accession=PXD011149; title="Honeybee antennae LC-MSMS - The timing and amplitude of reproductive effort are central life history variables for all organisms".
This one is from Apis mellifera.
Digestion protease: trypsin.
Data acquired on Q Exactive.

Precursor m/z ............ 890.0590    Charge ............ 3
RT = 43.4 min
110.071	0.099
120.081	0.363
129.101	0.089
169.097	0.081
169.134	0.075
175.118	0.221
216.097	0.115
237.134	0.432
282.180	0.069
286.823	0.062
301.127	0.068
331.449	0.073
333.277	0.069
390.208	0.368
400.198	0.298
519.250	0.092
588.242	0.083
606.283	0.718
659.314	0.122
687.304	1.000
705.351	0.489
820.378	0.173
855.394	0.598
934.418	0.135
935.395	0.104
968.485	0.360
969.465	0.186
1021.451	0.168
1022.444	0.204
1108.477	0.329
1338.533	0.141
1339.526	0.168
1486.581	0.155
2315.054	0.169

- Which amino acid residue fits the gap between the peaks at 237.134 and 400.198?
  The peaks are 163.064 apart, matching tyrosine (Y) with residue mass 163.063.

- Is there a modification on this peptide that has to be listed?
  No, none to report.

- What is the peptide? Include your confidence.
  VHYTGEPALTNFDDSSNDVSESQR
Confidence: strong

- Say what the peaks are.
  imm H = 110.071, imm F = 120.081, internal PA = 169.097, y1 = 175.118, internal TN = 216.097, b2 = 237.134, internal PAL = 282.180, internal HY = 301.127, y3 = 390.208, b3 = 400.198, y4 = 519.250, y5 = 606.283, a6 = 659.314, b6 = 687.304, y6 = 705.351, y7 = 820.378, b8 = 855.394, y8 = 934.418, b9 = 968.485, y9 = 1021.451, y10 = 1108.477, y12 = 1338.533, y12 isotope = 1339.526